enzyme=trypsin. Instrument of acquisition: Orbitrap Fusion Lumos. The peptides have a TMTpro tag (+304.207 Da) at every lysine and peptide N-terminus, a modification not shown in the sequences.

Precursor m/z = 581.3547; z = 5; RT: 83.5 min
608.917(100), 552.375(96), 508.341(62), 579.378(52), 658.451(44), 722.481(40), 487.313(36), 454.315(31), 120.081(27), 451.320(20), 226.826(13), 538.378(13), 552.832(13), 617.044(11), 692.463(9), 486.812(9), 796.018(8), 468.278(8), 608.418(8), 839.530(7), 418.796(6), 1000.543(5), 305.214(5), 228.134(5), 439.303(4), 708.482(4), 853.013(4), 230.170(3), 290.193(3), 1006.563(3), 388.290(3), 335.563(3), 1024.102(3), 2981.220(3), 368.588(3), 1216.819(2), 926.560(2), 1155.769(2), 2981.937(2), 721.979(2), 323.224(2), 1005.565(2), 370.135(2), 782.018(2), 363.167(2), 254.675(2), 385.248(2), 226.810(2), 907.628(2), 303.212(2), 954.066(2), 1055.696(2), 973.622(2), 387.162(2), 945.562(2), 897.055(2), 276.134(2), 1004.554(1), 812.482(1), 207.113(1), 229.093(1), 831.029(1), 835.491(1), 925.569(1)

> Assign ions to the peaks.
b(6)^2 at 608.917; b(5)^2 at 552.375; y(2) at 508.341; y(3) at 579.378; b(7)^2 at 658.451; b(8)^2 at 722.481; b(3)^2 at 454.315; imm F at 120.081; y(1) at 451.320; y(4) at 692.463; b(9)^2 at 796.018; y(5) at 839.530; b(2)^2 at 418.796; intact tag at 305.214; int. VQ at 228.134; y(3)^2 at 290.193; b(15)-17^2 at 1024.102; b(6) at 1216.819; y(6) at 926.560; int. QFS at 363.167; y(2)^2 at 254.675; b(3) at 907.628; int. QF at 276.134; int. NGG at 229.093

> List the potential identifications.
- VKAPVIVQFSNGGASFIAGK	confident, 99%

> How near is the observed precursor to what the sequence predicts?
The expected m/z is 581.3525, making the error +3.8 ppm.

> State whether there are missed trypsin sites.
1, C-terminal to K2.

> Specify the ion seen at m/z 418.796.
That's b(2)^2 at m/z 418.796, in other words the first 2 residues (VK), charge 2+.